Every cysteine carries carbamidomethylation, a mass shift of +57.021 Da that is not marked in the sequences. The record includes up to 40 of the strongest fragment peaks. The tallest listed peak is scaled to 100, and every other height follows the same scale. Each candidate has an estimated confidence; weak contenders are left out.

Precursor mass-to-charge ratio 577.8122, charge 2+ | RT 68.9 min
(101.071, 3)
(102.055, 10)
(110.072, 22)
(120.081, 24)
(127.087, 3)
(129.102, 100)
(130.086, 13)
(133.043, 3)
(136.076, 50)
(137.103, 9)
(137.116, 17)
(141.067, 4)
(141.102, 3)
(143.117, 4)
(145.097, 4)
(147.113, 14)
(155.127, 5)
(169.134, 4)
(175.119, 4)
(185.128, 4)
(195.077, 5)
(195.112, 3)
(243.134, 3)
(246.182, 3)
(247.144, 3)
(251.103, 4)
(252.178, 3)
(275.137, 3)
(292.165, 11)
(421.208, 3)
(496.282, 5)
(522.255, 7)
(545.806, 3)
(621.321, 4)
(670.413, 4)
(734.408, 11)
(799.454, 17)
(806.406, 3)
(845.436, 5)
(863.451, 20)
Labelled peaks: 102.055 Imm-E | 129.102 y1-H2O | 130.086 y1-NH3 | 136.076 Imm-Y | 147.113 y1 | 246.182 y2 | 275.137 b2-NH3 | 292.165 b2 | 421.208 b3 | 496.282 y8^2+ | 522.255 y4 | 545.806 precursor-CH4SO^2+ | 621.321 y5 | 670.413 y6-CH4SO | 734.408 y6 | 799.454 y7-CH4SO | 845.436 y7-H2O | 863.451 y7
Likeliest peptide: YKELVEM[+15.9949]VK - 99%
PTMs: oxidation on M7
Share of listed intensity explained: 68%
Protein match: DnaJ homolog subfamily C member 2 (DNAJC2, Q99543)
Position in protein: 596-604
Residues the ladder does not order: E6-M7

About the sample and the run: The sample was obtained from Homo sapiens. The protease used was trypsin. Tandem mass spectra were obtained by HCD.